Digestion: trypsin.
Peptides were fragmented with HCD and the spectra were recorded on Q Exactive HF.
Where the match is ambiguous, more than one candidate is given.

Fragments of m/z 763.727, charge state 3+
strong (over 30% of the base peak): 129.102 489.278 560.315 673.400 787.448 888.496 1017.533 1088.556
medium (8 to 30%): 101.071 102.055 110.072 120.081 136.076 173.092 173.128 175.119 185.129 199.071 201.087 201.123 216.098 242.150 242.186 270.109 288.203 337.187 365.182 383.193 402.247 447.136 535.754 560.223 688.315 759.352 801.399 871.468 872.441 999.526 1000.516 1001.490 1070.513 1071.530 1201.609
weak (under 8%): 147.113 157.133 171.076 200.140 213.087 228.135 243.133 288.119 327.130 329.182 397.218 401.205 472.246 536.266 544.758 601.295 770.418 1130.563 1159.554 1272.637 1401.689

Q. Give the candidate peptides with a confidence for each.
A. LKN(deam)SEDIAESLAETNLASNIR [very likely]

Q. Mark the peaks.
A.
  102.06 Imm-E
  157.13 int(IA-CO)
  173.09 int(AE-CO)
  173.13 int(SL-CO)
  175.12 y(1)
  185.13 int(IA)
  200.14 int(NL-CO)
  201.09 int(AE)
  201.12 int(SL)
  216.10 int(TN)
  228.14 int(NL)
  242.19 b(2)
  270.11 int(AES-H2O)
  288.12 int(AES)
  288.20 y(2)
  329.18 int(TNL)
  401.21 b(7)(2+)
  402.25 y(3)
  447.14 int(N(deam)SED)
  472.25 y(4)-NH3
  489.28 y(4)
  535.75 b(10)-H2O(2+)
  544.76 b(10)(2+)
  560.32 y(5)
  601.30 b(11)(2+)
  673.40 y(6)
  688.32 b(6)
  770.42 y(7)-NH3
  787.45 y(7)
  801.40 b(7)
  871.47 y(8)-NH3
  872.44 b(8)
  888.50 y(8)
  999.53 y(9)-H2O
  1000.52 y(9)-NH3
  1001.49 b(9)
  1017.53 y(9)
  1070.51 b(10)-H2O
  1201.61 b(11)
  1272.64 b(12)
  1401.69 b(13)